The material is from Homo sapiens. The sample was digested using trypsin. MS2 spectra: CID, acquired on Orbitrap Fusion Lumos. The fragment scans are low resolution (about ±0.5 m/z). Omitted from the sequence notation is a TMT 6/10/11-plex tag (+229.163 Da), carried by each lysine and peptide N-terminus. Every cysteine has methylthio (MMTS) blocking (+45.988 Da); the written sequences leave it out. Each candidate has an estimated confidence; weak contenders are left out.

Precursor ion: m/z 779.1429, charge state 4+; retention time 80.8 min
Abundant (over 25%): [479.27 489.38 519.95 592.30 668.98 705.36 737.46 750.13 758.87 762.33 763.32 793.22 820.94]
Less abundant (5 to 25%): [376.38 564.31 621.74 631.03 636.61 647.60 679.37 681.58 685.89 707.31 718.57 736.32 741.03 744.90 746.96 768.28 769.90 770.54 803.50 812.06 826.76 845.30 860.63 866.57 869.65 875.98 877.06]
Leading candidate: LVRPEVDVM[Oxidation]CTAFHDNEETFLK
Conf.: secure
Runners-up: none close
Molecular formula: C131[13C]8H219N31[15N]2O41S3
Calculated monoisotopic mass: 3112.5437 Da
Mass error: -0.4 ppm
Bond coverage: 10 of 21
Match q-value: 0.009
Protein: Albumin (ALB, P02768)
Position in protein: 139-160
Taxon: Homo sapiens
Fragment annotation:
  376.38 y1
  489.38 y2
  519.95 b7 2+
  636.61 y3
  668.98 b15 3+
  681.58 y9 2+
  737.46 y4
  750.13 b17 3+
  768.28 b11 2+
  803.50 b12 2+
  866.57 y5